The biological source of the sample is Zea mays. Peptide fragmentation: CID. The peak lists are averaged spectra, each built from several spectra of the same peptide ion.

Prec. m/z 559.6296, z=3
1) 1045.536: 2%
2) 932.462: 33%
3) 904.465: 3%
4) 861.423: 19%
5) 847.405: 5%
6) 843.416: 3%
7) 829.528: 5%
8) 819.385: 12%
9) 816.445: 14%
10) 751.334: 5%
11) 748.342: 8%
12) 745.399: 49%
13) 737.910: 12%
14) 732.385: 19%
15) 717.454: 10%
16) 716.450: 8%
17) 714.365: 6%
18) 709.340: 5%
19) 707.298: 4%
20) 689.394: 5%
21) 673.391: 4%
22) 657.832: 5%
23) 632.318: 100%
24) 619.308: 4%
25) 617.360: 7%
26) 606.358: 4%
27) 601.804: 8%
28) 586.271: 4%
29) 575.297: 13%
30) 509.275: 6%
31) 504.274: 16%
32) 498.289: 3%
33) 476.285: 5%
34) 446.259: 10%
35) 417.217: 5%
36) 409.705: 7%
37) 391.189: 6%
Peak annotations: 446.26 (y4+), 575.30 (y5+ +E), 632.32 (y6+ +G), 745.40 (y7+ +I), 816.45 (y8+ +A), 391.19 (b3+ +FKD), 504.27 (b4+ +I), 617.36 (b5+ +I), 732.39 (b6+ +D), 861.42 (b7+ +E), 932.46 (b8+ +A), 1045.54 (b9+ +I), 709.34 (b13++), 714.37 (b6-H2O+), 843.42 (b7-H2O+), 476.29 (a4+), 904.47 (a8+)
Best candidate: FKDIIDEAIGEGELK, probability 0.99
Modified residues: none; Molecular formula: C75H121N17O26; Monoisotopic mass: 1675.8669 Da; Intensity explained: 72%; Cleavages seen: 10 of 14